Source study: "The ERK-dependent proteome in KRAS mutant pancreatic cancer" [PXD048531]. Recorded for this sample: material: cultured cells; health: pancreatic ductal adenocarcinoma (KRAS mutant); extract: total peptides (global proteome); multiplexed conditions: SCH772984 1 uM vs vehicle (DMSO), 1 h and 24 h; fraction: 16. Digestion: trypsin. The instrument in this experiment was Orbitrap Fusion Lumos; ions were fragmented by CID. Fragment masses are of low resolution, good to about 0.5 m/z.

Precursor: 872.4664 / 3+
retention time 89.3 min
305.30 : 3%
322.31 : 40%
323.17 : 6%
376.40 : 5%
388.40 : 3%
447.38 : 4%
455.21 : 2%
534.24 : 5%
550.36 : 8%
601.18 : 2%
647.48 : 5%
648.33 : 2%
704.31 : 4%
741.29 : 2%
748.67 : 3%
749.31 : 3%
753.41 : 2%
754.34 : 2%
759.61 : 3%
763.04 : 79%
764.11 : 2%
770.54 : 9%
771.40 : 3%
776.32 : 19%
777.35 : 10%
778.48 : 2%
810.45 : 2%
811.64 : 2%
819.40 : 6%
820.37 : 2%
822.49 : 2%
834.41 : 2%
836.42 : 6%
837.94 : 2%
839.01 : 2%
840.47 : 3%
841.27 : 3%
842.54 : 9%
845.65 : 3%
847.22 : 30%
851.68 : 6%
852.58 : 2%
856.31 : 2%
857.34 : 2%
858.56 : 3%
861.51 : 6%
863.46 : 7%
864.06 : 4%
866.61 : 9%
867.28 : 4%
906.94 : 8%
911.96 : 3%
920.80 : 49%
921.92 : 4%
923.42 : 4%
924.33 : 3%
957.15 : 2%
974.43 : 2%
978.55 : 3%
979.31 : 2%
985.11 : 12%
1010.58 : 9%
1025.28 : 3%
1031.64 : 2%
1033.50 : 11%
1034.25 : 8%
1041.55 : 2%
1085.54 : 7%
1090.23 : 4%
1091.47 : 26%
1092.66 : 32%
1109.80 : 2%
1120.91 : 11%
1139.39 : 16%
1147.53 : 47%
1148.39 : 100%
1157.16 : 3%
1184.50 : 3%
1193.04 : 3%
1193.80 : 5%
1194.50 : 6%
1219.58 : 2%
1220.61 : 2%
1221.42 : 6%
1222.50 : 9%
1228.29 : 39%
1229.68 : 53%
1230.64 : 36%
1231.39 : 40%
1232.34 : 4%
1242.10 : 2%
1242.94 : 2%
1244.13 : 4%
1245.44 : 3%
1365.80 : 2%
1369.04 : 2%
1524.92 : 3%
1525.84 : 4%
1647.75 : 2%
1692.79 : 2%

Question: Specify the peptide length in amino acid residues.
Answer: 18 residues long.

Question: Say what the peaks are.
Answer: y2 +FR at 322.31 | y4 +LD at 550.36 | y6 +PE at 776.32 | y7 +F at 923.42 | y9 +PA at 1091.47 | y11++ +NK(tmtpro) at 819.40 | y14++ +GC(cam)N at 985.11 | y15++ +L at 1041.55 | y17++ +AS at 1120.91 | b1 +(tmtpro)-A at 376.40 | b2 +A at 447.38 | b3 +S at 534.24 | b4 +L at 647.48 | b5 +G at 704.31 | b7 +C(cam)N at 978.55 | b8 +N at 1092.66 | b9 +K(tmtpro) at 1524.92 | b11++ +PA at 847.22 | b12++ +F at 920.80 | b14++ +PE at 1033.50 | b15++ +L at 1090.23 | b16++ +D at 1147.53 | b17++ +F at 1221.42 | precursor-H2O+++ at 866.61 | b4 13C at 648.33 | y6 13C at 777.35 | y7 13C at 924.33 | b9 13C at 1525.84

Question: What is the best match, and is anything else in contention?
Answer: (tmtpro)-AASLGC(cam)NNK(tmtpro)PAFPELDFR
Certainty: 99%

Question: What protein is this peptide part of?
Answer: Nucleotidyltransferase MB21D2 (MB21D2, Q8IYB1), residues 11 to 28.

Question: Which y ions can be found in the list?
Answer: y2, y4, y6, y7, y9, y11, y14, y15 and y17.

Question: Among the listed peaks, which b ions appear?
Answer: b1, b2, b3, b4, b5, b7, b8, b9, b11, b12, b14, b15, b16 and b17.

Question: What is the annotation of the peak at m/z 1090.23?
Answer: The signal at m/z 1090.23 is annotated b15++: the first 15 residues (AASLGCNNKPAFPEL), charge 2+.